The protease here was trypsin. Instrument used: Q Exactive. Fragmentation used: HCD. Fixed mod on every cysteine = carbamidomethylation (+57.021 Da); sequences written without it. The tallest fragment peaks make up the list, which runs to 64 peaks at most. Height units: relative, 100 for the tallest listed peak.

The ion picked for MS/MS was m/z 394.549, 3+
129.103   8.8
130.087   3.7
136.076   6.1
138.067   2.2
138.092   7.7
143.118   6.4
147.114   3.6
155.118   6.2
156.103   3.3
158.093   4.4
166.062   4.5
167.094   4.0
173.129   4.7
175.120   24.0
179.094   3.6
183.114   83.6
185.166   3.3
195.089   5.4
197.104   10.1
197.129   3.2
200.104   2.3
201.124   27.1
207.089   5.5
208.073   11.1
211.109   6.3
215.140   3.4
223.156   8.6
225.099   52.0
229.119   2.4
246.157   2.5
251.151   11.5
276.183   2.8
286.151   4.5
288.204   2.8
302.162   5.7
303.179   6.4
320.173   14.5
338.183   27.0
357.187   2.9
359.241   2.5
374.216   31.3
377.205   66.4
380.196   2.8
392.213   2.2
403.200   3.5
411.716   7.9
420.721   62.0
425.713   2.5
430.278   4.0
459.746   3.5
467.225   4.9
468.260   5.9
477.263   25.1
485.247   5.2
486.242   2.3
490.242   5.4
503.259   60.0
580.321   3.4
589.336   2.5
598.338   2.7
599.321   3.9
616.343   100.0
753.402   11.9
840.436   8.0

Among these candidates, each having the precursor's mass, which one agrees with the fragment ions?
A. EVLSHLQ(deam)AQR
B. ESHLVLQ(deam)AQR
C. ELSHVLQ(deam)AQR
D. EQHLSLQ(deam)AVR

Answer: A, EVLSHLQ(deam)AQR.

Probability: 99%
What each peak is:
616.343 → y5
377.205 → y6(2+)
420.721 → y7(2+)
503.259 → y4
225.099 → int(SH)
374.216 → y3
201.124 → a2
338.183 → int(LSH)
477.263 → y8(2+)
175.120 → y1
320.173 → int(LSH-18)
753.402 → y6
251.151 → int(HL)
197.104 → int(SH-28)
223.156 → int(HL-28)
840.436 → y7
411.716 → y7-18(2+)
303.179 → y2
211.109 → b2-18
468.260 → y8-18(2+)
207.089 → int(SH-18)
485.247 → y4-18
467.225 → int(SHLQ(deam))
286.151 → y2-17
158.093 → y1-17
599.321 → y5-17
357.187 → y3-17
380.196 → int(HLQ(deam))
229.119 → b2
200.104 → int(AQ)